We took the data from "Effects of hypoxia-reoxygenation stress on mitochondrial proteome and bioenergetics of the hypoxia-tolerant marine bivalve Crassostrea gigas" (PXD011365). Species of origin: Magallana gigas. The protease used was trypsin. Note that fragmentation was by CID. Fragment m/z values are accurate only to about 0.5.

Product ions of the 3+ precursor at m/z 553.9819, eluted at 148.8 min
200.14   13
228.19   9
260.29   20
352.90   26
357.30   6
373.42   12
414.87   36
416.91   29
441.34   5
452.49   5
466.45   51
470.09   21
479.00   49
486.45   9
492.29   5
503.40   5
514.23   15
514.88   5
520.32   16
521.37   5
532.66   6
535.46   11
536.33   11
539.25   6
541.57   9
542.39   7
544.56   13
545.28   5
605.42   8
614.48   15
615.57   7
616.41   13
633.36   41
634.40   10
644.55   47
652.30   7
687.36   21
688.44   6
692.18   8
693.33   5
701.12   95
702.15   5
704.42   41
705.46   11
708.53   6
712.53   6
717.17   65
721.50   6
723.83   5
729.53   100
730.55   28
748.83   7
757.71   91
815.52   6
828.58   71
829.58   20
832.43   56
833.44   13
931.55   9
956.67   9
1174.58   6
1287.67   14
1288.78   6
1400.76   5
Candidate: [+57.0215]-GLEYLAQVDQLLIK
Reliability: 0.50
Next best: other (prob. 0.50)
Precursor neutral mass: 1658.924 Da
Labelled peaks: 200.14 is a(2) | 228.19 is b(2) | 260.29 is y(2) | 352.90 is b(6)²⁺ | 357.30 is b(3) | 373.42 is y(3) | 414.87 is y(7)²⁺ | 416.91 is b(7)²⁺ | 466.45 is b(8)²⁺ | 470.09 is y(8)-H2O²⁺ | 479.00 is y(8)²⁺ | 486.45 is y(4) | 492.29 is a(4) | 514.23 is y(9)²⁺ | 520.32 is b(4) | 521.37 is b(4) isotope | 605.42 is a(5) | 614.48 is y(5) | 615.57 is y(5) isotope | 633.36 is b(5) | 634.40 is b(5) isotope | 644.55 is b(11)²⁺ | 652.30 is y(11)²⁺ | 687.36 is b(6)-NH3 | 688.44 is b(6)-NH3 isotope | 701.12 is b(12)²⁺ | 704.42 is b(6) | 705.46 is b(6) isotope | 712.53 is y(6)-NH3 | 717.17 is y(12)²⁺ | 729.53 is y(6) | 730.55 is y(6) isotope | 757.71 is b(13)²⁺ | 815.52 is b(7)-NH3 | 828.58 is y(7) | 829.58 is y(7) isotope | 832.43 is b(7) | 833.44 is b(7) isotope | 931.55 is b(8) | 956.67 is y(8) | 1174.58 is b(10) | 1287.67 is b(11) | 1288.78 is b(11) isotope | 1400.76 is b(12)